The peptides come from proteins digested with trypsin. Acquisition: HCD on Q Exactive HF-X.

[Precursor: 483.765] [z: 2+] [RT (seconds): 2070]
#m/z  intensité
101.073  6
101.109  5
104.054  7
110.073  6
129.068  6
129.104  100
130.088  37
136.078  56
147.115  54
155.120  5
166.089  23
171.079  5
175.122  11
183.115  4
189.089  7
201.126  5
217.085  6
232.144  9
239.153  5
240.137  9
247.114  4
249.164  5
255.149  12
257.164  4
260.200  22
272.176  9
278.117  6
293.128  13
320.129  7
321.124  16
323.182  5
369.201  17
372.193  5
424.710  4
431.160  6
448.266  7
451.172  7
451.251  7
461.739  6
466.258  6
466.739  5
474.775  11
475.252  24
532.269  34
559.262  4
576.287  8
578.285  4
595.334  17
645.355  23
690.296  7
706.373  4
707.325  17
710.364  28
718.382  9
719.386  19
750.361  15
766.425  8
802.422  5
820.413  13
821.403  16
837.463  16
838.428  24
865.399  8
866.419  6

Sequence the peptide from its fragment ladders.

The precursor at m/z 483.765, charge 2+, has a neutral mass of 965.515 Da.

y series, C-terminal residue first, counted from water plus a proton (19.018):
y1 147.115: +128.097 = K
y2 260.200: +113.085 = L/I
y4 448.266: +188.066 = possibly G + M, or S + T (order not shown)
y5 595.334: +147.068 = F
y6 710.364: +115.030 = D
y7 838.428: +128.064 = Q
Beyond the last y ion, up to the whole peptide (MH+): 128.09 = K

b ladder, starting at 1.007 for a proton, read from the N-terminus:
b2 257.164: +256.157 = possibly K + Q (order not shown)
b3 372.193: +115.029 = D
b5 576.287: +204.094 = possibly F + G (order not shown)
b6 707.325: +131.038 = M
b7 820.413: +113.088 = L/I
Subtracting water and the last b ion from MH+: 128.10 = K

The complement of y 448.266 lies 57.02 from b 576.287: G

Record: peptide KQDFGMIK, matched; mass 965.500 Da, calculated. These steps cannot tell L from I.

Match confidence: 99%
Peak assignments: 101.07 (imm(Q)), 101.11 (a1), 104.05 (imm(M)), 129.10 (y1-H2O), 130.09 (y1-NH3), 147.12 (y1), 239.15 (b2-H2O), 240.14 (b2-NH3), 257.16 (b2), 260.20 (y2), 320.13 (int DFG), 372.19 (b3), 448.27 (y4), 451.17 (int DFGM), 475.25 (precursor-NH3^2), 559.26 (b5-NH3), 576.29 (b5), 595.33 (y5), 690.30 (b6-NH3), 707.33 (b6), 710.36 (y6), 820.41 (b7), 821.40 (y7-NH3), 838.43 (y7)